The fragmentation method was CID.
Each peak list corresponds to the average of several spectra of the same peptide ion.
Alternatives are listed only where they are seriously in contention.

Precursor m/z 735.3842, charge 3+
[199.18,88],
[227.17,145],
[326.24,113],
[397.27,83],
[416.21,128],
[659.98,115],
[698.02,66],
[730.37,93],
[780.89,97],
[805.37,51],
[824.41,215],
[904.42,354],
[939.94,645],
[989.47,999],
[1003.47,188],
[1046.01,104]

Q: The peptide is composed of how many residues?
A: Number of residues: 21.

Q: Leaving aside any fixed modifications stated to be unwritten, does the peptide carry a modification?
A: Yes, modified as follows: carbamidomethylation on C5.

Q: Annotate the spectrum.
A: 416.21 -> y4, 805.37 -> y7 +QNF, 1003.47 -> y9 +PT, 730.37 -> y14++, 780.89 -> y15++ +T, 824.41 -> y16++ +S, 904.42 -> y17++ +C[+57.0215], 939.94 -> y18++ +A, 989.47 -> y19++ +V, 659.98 -> y19+++, 1046.01 -> y20++ +I, 227.17 -> b2 +II, 326.24 -> b3 +V, 397.27 -> b4 +A, 199.18 -> a2

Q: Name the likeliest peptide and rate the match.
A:
1. IIVAC[+57.0215]STGGTLKPTQNFPDGK (near certain, 99%)